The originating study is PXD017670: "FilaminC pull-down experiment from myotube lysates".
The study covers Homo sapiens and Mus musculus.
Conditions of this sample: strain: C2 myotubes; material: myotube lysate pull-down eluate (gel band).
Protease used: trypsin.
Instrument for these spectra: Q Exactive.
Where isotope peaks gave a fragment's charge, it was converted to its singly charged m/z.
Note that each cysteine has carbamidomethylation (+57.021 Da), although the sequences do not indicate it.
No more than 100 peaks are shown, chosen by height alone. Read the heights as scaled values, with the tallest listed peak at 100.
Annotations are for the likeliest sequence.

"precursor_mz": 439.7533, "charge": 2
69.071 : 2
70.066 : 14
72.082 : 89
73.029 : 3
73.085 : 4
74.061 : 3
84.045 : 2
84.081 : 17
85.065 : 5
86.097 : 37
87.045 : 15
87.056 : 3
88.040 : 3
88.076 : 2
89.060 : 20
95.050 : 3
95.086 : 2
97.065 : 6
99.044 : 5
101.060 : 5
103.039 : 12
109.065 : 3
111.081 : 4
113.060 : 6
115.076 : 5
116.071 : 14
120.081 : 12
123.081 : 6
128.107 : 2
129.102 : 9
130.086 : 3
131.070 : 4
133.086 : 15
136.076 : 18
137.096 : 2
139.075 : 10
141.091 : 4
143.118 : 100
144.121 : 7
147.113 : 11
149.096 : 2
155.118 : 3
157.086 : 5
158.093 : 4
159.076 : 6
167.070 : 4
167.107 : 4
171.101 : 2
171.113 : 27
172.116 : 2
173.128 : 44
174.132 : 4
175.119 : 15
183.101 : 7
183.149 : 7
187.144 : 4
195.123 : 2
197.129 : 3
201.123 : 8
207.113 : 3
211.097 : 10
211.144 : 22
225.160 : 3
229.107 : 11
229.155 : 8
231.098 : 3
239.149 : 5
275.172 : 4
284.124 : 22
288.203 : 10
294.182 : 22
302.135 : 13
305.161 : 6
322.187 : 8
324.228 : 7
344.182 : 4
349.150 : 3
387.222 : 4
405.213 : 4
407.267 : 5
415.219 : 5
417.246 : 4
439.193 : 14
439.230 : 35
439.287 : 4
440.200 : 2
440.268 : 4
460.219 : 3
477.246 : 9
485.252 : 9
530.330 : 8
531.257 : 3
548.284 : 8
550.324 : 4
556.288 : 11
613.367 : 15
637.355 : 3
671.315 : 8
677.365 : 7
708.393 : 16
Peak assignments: y1 (147.113), y2 (294.182), y3 (407.267), y4 (550.324), y5 (637.355), y6 (708.393), b2 (171.113), y1-H2O (129.102), y1-NH3 (130.086), a2 (143.118), int(ASE[+14.0157]-H2O) (284.124), int(ASE[+14.0157]) (302.135), int(SE[+14.0157]I) (344.182), int(ASE[+14.0157]I) (415.219), imm(V) (72.082), imm(K-NH3) (84.081), imm(L/I) (86.097), imm(F) (120.081), imm(V) isotope (73.085), a2 isotope (144.121), b2 isotope (172.116)
ID: AVASE[+14.0157]IFK (favoured, 75%)